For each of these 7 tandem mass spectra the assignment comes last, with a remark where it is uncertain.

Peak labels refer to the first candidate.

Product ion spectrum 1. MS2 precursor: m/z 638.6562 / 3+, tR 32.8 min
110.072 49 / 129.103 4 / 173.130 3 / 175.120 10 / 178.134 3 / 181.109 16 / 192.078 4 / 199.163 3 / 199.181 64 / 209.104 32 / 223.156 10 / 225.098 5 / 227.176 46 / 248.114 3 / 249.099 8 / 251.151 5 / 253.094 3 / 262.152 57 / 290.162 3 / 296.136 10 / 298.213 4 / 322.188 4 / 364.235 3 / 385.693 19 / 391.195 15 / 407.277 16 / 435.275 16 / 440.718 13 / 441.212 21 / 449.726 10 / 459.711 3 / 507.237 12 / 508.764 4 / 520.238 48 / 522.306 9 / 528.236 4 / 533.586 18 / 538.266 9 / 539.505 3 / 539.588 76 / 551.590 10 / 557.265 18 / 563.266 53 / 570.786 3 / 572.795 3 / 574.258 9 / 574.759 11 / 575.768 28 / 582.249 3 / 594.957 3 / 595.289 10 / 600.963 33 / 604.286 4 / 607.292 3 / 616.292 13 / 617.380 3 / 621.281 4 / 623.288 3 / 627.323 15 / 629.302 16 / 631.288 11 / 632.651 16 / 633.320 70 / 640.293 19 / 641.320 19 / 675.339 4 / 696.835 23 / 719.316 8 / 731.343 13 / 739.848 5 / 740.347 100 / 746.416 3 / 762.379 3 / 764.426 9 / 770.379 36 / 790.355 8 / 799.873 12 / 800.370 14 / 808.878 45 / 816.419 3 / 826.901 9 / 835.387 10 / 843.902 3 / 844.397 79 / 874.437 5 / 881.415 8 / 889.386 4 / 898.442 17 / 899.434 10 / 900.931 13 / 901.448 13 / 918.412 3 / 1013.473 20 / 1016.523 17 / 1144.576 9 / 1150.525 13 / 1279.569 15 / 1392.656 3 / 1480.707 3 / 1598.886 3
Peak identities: immonium H at 110.072 | y1 at 175.120 | int AH-CO at 181.109 | a2 at 199.181 | int AH at 209.104 | int HI-CO at 223.156 | int HS at 225.098 | b2 at 227.176 | int HI at 251.151 | int HN(+0.98) at 253.094 | y2 at 262.152 | int AHS at 296.136 | b3 at 298.213 | int LAH at 322.188 | y6^2 at 385.693 | y3 at 391.195 | a4 at 407.277 | b4 at 435.275 | y7-H2O^2 at 440.718 | y7-NH3^2 at 441.212 | y7^2 at 449.726 | y8^2 at 507.237 | b9^2 at 508.764 | y4 at 520.238 | b5 at 522.306 | y13^3 at 539.588 | y14^3 at 563.266 | b10^2 at 572.795 | y9^2 at 575.768 | y15^3 at 600.963 | y5-NH3 at 616.292 | b6-H2O at 617.380 | y10-H2O^2 at 631.288 | p-H2O^3 at 632.651 | y5 at 633.320 | y10^2 at 640.293 | b11^2 at 641.320 | y11^2 at 696.835 | y12-H2O^2 at 731.343 | y12^2 at 740.347 | b7-H2O at 746.416 | b13^2 at 762.379 | b7 at 764.426 | y6 at 770.379 | y13-H2O^2 at 799.873 | y13-NH3^2 at 800.370 | y13^2 at 808.878 | b14^2 at 826.901 | y14-H2O^2 at 835.387 | y14^2 at 844.397 | y7-NH3 at 881.415 | y7 at 898.442 | y15^2 at 900.931 | y8 at 1013.473 | b9 at 1016.523 | b10 at 1144.576 | y9 at 1150.525 | y10 at 1279.569 | y11 at 1392.656
Putative peptide: ILAHSIEHN(+0.98)QHIEESR 99%
Molecular formula: C81H128N26O28
Mass error: +4.0 ppm

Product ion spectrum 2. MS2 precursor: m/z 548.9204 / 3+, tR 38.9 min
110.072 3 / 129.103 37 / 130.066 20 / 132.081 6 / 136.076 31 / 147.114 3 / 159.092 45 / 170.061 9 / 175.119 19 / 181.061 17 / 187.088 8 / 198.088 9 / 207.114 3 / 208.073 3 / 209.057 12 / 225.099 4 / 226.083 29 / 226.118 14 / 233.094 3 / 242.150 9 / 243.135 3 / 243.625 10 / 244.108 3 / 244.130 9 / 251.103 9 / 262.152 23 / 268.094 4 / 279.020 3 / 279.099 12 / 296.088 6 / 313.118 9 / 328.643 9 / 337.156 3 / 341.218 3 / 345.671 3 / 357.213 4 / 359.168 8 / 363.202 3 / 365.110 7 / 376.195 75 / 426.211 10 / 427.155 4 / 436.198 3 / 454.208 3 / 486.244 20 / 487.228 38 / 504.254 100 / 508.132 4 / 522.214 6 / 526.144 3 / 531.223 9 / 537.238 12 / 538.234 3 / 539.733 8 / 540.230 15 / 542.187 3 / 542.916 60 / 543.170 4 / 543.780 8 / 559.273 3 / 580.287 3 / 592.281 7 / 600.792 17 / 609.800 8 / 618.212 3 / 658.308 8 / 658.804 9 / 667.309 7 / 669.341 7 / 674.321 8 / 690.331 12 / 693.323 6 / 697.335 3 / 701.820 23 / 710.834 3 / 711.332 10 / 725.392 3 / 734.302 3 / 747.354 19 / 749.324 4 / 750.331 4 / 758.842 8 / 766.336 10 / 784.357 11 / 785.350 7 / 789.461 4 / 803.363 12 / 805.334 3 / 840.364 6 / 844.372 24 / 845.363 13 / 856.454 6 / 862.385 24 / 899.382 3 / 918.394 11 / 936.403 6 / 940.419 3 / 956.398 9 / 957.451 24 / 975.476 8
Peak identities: immonium W at 159.092 | y1 at 175.119 | a2 at 198.088 | b2-H2O at 208.073 | b2-NH3 at 209.057 | b2 at 226.083 | y4-H2O^2 at 243.625 | int GW at 244.108 | int DK at 244.130 | y2 at 262.152 | b3-NH3 at 296.088 | b3 at 313.118 | y5-NH3^2 at 337.156 | y5^2 at 345.671 | int DKL at 357.213 | y3-NH3 at 359.168 | y3 at 376.195 | y4-H2O at 486.244 | y4-NH3 at 487.228 | y4 at 504.254 | b5-NH3 at 526.144 | p-H2O^3 at 542.916 | b5 at 543.170 | y10-NH3^2 at 600.792 | y11-NH3^2 at 658.308 | y11-NH3^2 13C at 658.804 | y5 at 690.331 | y12-NH3^2 at 701.820 | y6 at 747.354 | y13-NH3^2 at 758.842 | b7-H2O at 766.336 | b7 at 784.357 | y7-NH3 at 844.372 | y8-NH3 at 957.451
Putative peptide: (-17.03)-QNSDDKLNGWQNSR 99%
Molecular formula: C67H101N23O26
Mass error: +6.4 ppm

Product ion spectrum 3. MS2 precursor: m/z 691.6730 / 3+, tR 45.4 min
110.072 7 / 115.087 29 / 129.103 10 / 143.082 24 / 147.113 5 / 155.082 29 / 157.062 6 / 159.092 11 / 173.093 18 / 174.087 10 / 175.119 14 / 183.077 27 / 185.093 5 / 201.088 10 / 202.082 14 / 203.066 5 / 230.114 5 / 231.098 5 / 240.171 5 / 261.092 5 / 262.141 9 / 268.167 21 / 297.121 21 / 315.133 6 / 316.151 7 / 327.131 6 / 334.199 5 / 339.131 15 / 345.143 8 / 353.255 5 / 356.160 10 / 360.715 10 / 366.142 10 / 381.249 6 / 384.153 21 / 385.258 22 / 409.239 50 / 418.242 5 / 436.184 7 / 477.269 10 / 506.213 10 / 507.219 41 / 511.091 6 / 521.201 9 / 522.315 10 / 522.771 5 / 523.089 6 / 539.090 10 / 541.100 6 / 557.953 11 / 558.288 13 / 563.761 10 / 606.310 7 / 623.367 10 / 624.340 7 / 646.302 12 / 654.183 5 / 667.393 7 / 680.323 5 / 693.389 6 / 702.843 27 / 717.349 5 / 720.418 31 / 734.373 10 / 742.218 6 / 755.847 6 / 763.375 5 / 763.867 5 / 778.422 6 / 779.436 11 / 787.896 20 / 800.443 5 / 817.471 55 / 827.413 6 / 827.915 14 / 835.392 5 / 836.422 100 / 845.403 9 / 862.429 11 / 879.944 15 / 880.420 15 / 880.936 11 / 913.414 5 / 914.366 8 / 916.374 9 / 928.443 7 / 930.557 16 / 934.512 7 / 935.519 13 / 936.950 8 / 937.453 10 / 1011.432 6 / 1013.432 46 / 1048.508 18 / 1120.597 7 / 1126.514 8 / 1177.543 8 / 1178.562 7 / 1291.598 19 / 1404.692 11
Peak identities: y1-H2O at 129.103 | y1 at 147.113 | immonium W at 159.092 | a2 at 173.093 | b2-H2O at 183.077 | b2 at 201.088 | y2 at 262.141 | int PGI at 268.167 | b3-H2O at 297.121 | b3 at 315.133 | int QES-H2O at 327.131 | int QES at 345.143 | int NSPG at 356.160 | int PGII at 381.249 | b4-H2O at 384.153 | y4 at 477.269 | y5 at 606.310 | int PGIINQ(+0.98) at 624.340 | y10^2 at 646.302 | y11^2 at 702.843 | y6-NH3 at 717.349 | y6 at 734.373 | y13^2 at 787.896 | y14-H2O^2 at 827.413 | y14-NH3^2 at 827.915 | y14^2 at 836.422 | y7-NH3 at 845.403 | y7 at 862.429 | y15^2 at 879.944 | y16-NH3^2 at 928.443 | y8 at 1048.508 | y9 at 1177.543 | y10 at 1291.598 | y11 at 1404.692
Putative peptide: EANSPGIINQ(+0.98)WQQESKDK 65%; or EANSPGIIN(+0.98)QWQQESKDK 35%

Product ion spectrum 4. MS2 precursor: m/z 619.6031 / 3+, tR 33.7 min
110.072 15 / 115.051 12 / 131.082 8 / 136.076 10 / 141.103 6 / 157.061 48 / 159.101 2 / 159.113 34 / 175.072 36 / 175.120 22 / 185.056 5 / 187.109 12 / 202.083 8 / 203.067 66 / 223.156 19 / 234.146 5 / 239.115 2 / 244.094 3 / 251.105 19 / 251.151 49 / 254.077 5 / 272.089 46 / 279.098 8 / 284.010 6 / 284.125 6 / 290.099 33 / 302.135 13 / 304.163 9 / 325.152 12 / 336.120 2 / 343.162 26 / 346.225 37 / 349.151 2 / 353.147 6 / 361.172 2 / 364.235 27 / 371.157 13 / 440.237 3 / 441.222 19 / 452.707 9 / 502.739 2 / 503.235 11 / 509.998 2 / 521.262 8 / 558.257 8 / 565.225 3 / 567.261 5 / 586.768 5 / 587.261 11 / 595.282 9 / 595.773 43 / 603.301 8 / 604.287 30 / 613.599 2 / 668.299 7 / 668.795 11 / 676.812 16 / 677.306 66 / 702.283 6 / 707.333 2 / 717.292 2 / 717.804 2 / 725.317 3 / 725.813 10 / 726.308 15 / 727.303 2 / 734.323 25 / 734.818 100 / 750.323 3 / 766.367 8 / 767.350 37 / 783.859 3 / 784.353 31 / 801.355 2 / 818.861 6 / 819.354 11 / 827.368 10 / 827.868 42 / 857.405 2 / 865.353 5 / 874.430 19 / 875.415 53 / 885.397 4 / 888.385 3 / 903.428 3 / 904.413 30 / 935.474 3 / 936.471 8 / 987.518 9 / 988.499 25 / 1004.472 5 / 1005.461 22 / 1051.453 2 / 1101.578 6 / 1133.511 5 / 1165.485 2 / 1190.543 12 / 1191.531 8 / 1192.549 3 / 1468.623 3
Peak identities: immonium H at 110.072 | immonium Y at 136.076 | int SV-CO at 159.113 | a2 at 175.072 | y1 at 175.120 | b2-H2O at 185.056 | int SV at 187.109 | b2 at 203.067 | int TH at 239.115 | int DY-CO at 251.105 | b3-H2O at 272.089 | int DY at 279.098 | int DSV-H2O at 284.125 | b3 at 290.099 | int DSV at 302.135 | y2 at 304.163 | int DYG at 336.120 | int YGQ at 349.151 | b4-H2O at 371.157 | y3 at 441.222 | y6^2 at 452.707 | y7^2 at 503.235 | y8-H2O^2 at 558.257 | y8^2 at 567.261 | y9-H2O^2 at 586.768 | y4-NH3 at 587.261 | y9^2 at 595.773 | y4 at 604.287 | p-H2O^3 at 613.599 | y10-H2O^2 at 668.299 | y10-NH3^2 at 668.795 | y10^2 at 677.306 | y11-H2O^2 at 725.813 | y11-NH3^2 at 726.308 | y11^2 at 734.818 | y5-NH3 at 750.323 | y5 at 767.350 | y12^2 at 784.353 | y13-H2O^2 at 818.861 | y13-NH3^2 at 819.354 | y13^2 at 827.868 | y6 at 904.413 | y7 at 1005.461 | y8 at 1133.511 | y9 at 1190.543 | y11 at 1468.623
Putative peptide: SDSVDYGQTHYYHQ(+0.98)R 99%
Molecular formula: C80H109N23O29
Mass error: +6.1 ppm

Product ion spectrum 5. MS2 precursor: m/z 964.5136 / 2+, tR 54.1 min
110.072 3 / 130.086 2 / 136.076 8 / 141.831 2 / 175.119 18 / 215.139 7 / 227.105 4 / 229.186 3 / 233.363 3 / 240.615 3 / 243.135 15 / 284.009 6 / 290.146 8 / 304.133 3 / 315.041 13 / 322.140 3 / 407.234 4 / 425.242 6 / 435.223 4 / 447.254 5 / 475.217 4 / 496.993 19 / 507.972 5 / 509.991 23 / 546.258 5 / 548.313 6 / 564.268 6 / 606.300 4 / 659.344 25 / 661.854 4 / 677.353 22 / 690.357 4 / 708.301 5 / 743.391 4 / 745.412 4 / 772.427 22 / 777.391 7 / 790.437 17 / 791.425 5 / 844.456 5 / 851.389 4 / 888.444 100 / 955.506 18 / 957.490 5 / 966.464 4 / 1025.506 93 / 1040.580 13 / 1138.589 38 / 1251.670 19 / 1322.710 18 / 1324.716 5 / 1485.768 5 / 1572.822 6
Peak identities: immonium H at 110.072 | immonium Y at 136.076 | y1 at 175.119 | a2 at 215.139 | b2 at 243.135 | y2 at 290.146 | int SYA at 322.140 | b4-H2O at 425.242 | int LSYA at 435.223 | b6-H2O at 659.344 | y12^2 at 661.854 | b6 at 677.353 | y13^2 at 743.391 | b7-H2O at 772.427 | b7 at 790.437 | y8 at 888.444 | p-H2O^2 at 955.506 | y9 at 1025.506 | b9 at 1040.580 | y10 at 1138.589 | y11 at 1251.670 | y12 at 1322.710 | y13 at 1485.768
Putative peptide: Q(+0.98)LLSYALIHPATSLEDR 99%
Molecular formula: C86H138N22O28
Mass error: +3.9 ppm

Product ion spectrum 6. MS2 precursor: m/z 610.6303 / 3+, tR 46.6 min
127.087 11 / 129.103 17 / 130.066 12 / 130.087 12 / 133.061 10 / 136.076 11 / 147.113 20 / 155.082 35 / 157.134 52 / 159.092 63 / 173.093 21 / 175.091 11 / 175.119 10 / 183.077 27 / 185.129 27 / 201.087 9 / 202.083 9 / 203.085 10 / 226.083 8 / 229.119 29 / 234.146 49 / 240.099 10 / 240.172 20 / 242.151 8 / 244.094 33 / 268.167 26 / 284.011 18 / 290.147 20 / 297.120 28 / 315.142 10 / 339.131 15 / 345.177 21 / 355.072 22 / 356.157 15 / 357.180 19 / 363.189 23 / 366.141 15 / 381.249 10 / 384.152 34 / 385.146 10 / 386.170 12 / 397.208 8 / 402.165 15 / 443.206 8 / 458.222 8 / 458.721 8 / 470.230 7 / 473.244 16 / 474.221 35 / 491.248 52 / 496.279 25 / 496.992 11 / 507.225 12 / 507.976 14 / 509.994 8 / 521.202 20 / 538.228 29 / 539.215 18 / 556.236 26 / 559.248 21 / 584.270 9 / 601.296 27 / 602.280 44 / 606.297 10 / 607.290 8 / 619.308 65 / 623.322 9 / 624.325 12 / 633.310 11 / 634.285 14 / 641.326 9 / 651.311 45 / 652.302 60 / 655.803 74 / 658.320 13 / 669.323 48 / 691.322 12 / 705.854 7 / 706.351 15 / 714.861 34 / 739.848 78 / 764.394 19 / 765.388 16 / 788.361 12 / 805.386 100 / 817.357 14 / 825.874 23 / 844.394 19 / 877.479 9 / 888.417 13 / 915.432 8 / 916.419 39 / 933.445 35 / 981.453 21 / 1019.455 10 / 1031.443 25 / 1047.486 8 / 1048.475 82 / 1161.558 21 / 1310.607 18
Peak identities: int PG-CO at 127.087 | y1-H2O at 129.103 | y1-NH3 at 130.087 | y1 at 147.113 | int PG at 155.082 | immonium W at 159.092 | a2 at 173.093 | b2-H2O at 183.077 | b2 at 201.087 | int NS at 202.083 | int IN(+0.98) at 229.119 | y2 at 234.146 | int N(+0.98)Q at 244.094 | int PGI at 268.167 | b3-H2O at 297.120 | y3-H2O at 345.177 | int NSPG at 356.157 | int IN(+0.98)Q at 357.180 | y3 at 363.189 | int PGII at 381.249 | b4-H2O at 384.152 | int QQE at 386.170 | b4 at 402.165 | int QWQ at 443.206 | y7-H2O^2 at 458.222 | y7-H2O^2 13C at 458.721 | y4-NH3 at 474.221 | y4 at 491.248 | int PGIIN(+0.98) at 496.279 | b6-H2O at 538.228 | b6-NH3 at 539.215 | b6 at 556.236 | y5-H2O at 601.296 | y5-NH3 at 602.280 | y5 at 619.308 | a7 at 641.326 | b7-H2O at 651.311 | b7-NH3 at 652.302 | b7 at 669.323 | y12-H2O^2 at 705.854 | y12-NH3^2 at 706.351 | y12^2 at 714.861 | b8-H2O at 764.394 | b8-NH3 at 765.388 | y6-NH3 at 788.361 | y6 at 805.386 | y7-H2O at 915.432 | y7-NH3 at 916.419 | y7 at 933.445 | y8-NH3 at 1031.443 | y8 at 1048.475 | y9 at 1161.558
Putative peptide: EANSPGIIN(+0.98)QWQQESK 98%
Molecular formula: C78H120N22O29
Mass error: +5.4 ppm

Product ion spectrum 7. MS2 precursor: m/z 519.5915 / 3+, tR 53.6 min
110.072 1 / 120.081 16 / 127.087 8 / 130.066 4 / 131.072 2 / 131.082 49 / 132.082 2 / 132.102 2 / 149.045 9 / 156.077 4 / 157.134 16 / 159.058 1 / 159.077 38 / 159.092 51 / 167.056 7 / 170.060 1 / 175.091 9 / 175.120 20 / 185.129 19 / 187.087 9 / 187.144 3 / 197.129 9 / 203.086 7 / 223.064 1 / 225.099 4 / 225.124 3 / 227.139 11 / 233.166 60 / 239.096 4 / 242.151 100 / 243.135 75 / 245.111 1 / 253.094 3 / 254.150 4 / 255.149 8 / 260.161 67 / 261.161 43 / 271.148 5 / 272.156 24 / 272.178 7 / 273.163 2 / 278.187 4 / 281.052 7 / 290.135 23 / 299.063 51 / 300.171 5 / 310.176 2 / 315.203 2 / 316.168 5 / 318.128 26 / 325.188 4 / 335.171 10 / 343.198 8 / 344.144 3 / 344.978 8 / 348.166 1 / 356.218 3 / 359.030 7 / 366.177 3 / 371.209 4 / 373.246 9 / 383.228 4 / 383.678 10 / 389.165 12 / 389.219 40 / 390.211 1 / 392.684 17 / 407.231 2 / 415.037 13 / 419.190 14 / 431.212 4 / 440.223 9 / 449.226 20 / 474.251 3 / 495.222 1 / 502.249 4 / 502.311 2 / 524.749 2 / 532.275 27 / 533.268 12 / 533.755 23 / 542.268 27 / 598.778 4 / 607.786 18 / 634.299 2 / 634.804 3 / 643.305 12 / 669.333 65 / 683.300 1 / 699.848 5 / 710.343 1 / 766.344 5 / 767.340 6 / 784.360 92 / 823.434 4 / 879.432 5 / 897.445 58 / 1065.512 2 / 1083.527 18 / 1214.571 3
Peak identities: immonium H at 110.072 | a2 at 131.082 | int AL-CO at 157.134 | b2 at 159.077 | immonium W at 159.092 | int AM-CO at 175.091 | y1 at 175.120 | int AL at 185.129 | int AM at 203.086 | int N(+0.98)H-CO at 225.099 | int LE-H2O at 225.124 | int LE at 243.135 | int N(+0.98)H at 253.094 | b3-H2O at 254.150 | int WL-CO at 272.178 | int MW-CO at 290.135 | int WL at 300.171 | a4 at 315.203 | int LAM at 316.168 | int MW at 318.128 | b4-H2O at 325.188 | y5^2 at 335.171 | b4 at 343.198 | int LN(+0.98)H at 366.177 | y6-H2O^2 at 383.678 | int AMW at 389.165 | y6^2 at 392.684 | y3 at 419.190 | int MWL at 431.212 | y7-H2O^2 at 440.223 | y7^2 at 449.226 | int N(+0.98)HLE at 495.222 | int LAMW at 502.249 | y4 at 532.275 | y8-NH3^2 at 533.755 | y8^2 at 542.268 | y9-H2O^2 at 598.778 | y9^2 at 607.786 | y10^2 at 643.305 | y5 at 669.333 | y11^2 at 699.848 | y6-H2O at 766.344 | y6-NH3 at 767.340 | y6 at 784.360 | y7-H2O at 879.432 | y7 at 897.445 | y8-H2O at 1065.512 | y8 at 1083.527 | y9 at 1214.571
Putative peptide: SALAMWLN(+0.98)HLEDR 99%
Molecular formula: C68H105N19O21S
Mass error: +4.7 ppm

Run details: The analysed material came from Homo sapiens. Peptides were generated by digestion with trypsin. Fragmentation method: HCD.